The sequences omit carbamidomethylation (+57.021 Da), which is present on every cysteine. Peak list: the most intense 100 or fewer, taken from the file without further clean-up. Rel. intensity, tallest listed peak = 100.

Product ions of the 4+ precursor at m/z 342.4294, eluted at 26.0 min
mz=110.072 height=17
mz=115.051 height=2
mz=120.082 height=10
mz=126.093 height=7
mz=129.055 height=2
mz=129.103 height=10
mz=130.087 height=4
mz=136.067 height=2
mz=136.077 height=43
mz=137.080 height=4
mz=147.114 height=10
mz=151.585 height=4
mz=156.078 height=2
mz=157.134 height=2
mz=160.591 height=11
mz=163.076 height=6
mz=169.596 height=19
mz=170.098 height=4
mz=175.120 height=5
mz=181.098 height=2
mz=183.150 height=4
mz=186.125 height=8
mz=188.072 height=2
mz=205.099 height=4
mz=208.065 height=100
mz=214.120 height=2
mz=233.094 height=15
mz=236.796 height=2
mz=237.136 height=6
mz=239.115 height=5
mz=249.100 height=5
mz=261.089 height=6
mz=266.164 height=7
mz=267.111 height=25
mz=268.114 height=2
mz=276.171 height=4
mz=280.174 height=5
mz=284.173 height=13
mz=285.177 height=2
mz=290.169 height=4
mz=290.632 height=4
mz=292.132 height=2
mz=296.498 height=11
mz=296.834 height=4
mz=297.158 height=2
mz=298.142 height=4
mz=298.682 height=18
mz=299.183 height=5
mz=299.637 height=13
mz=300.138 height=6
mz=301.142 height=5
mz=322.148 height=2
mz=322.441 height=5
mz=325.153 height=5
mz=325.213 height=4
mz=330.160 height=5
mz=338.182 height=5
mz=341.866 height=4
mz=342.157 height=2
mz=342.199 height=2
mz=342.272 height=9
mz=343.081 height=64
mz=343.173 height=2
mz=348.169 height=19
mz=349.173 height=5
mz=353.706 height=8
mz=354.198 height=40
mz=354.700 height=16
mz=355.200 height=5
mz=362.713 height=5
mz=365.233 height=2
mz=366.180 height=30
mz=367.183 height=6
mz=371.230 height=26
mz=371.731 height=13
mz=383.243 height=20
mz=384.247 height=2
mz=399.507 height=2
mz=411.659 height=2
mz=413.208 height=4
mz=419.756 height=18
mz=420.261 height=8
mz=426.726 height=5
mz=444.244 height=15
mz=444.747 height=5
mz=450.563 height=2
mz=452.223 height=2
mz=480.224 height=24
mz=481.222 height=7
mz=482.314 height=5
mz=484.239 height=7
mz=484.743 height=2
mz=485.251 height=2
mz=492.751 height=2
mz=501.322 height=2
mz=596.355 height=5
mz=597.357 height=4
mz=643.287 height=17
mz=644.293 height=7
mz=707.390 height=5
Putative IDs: {"HEVNYQNVVHK": "firm, 99%"}
PTMs: none | Organism: Homo sapiens
Ions assigned: [(147.114, "y(1)"), (284.173, "y(2)"), (383.243, "y(3)"), (482.314, "y(4)"), (596.355, "y(5)"), (298.682, "y(5)^2"), (362.713, "y(6)^2"), (444.244, "y(7)^2"), (296.498, "y(7)^3"), (267.111, "b(2)"), (366.180, "b(3)"), (480.224, "b(4)"), (643.287, "b(5)"), (322.148, "b(5)^2"), (129.103, "y(1)-H2O"), (130.087, "y(1)-NH3"), (266.164, "y(2)-H2O"), (365.233, "y(3)-H2O"), (290.169, "y(5)-NH3^2"), (707.390, "y(6)-NH3"), (354.198, "y(6)-NH3^2"), (492.751, "y(8)-NH3^2"), (249.100, "b(2)-H2O"), (348.169, "b(3)-H2O"), (239.115, "a(2)"), (338.182, "a(3)"), (186.125, "internal VN-CO"), (214.120, "internal VN"), (237.136, "internal VH"), (292.132, "internal YQ"), (110.072, "Imm-H"), (136.077, "Imm-Y"), (137.080, "Imm-Y iso1"), (268.114, "b(2) iso1"), (285.177, "y(2) iso1"), (296.834, "y(7)^3 iso1"), (299.183, "y(5)^2 iso1"), (349.173, "b(3)-H2O iso1"), (354.700, "y(6)-NH3^2 iso1"), (355.200, "y(6)-NH3^2 iso2"), (367.183, "b(3) iso1"), (384.247, "y(3) iso1"), (444.747, "y(7)^2 iso1"), (597.357, "y(5) iso1"), (644.293, "b(5) iso1")]

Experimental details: Material from Homo sapiens was analysed. Protease: trypsin. Fragmented using HCD.